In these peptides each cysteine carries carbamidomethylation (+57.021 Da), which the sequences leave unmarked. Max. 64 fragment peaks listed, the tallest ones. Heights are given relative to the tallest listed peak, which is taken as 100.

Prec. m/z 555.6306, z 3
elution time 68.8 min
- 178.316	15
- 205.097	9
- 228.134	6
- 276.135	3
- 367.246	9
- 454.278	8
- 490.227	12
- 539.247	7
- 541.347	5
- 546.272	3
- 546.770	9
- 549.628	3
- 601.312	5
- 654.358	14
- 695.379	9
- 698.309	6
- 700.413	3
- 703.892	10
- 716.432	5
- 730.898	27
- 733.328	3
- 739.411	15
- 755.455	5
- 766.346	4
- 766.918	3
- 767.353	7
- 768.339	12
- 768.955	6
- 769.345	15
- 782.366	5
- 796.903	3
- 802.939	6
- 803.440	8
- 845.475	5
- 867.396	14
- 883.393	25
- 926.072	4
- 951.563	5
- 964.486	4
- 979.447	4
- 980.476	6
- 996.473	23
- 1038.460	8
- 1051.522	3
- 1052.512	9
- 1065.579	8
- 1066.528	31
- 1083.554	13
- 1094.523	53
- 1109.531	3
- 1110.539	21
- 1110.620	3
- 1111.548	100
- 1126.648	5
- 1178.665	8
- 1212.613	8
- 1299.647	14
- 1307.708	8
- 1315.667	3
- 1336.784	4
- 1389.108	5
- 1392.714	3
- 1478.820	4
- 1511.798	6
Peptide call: HLVSRQPTELEVAW
Estimated confidence: 0.99
Theoretical neutral mass: 1663.8682 Da
Precursor error: +1.1 ppm
Matched intensity: 25%
Cleavages seen: 8 of 13
Protein match: Tyrosine-protein kinase receptor UFO (AXL, P30530)
Organism: Homo sapiens
Observed mass: 1663.870 Da
Order taken from the database: L2-V3, R5-E9
Fragment assignments:
* 205.097 = y1 +W
* 276.135 = y2 +A
* 1315.667 = y11
* 601.312 = z5
* 1212.613 = z10
* 1299.647 = z11 +S
* 1511.798 = z13 +LV
* 695.379 = b12²⁺
* 730.898 = b13²⁺ +A
* 367.246 = c3 +HLV
* 454.278 = c4 +S
* 1065.579 = c9
* 1178.665 = c10 +L
* 1307.708 = c11 +E
* 654.358 = c11²⁺
* 703.892 = c12²⁺ +V
* 739.411 = c13²⁺ +A
* 549.628 = precursor-H2O³⁺

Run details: Sample organism: Homo sapiens. The study asks whether a non-polymerizing form of uromodulin that keeps the external hydrophobic patch (THP+EHP) exists in urine and serum. Uromodulin was immunoprecipitated from human urine (after removing polymerizing THP) or from serum and digested with trypsin or chymotrypsin to map its C terminus by LC-MS/MS with different fragmentation modes. Sample conditions: method: Orbitrap Fusion Lumos, chymotrypsin digest, EThcD. Digestion was done with chymotrypsin. Fragmentation was carried out by EThcD.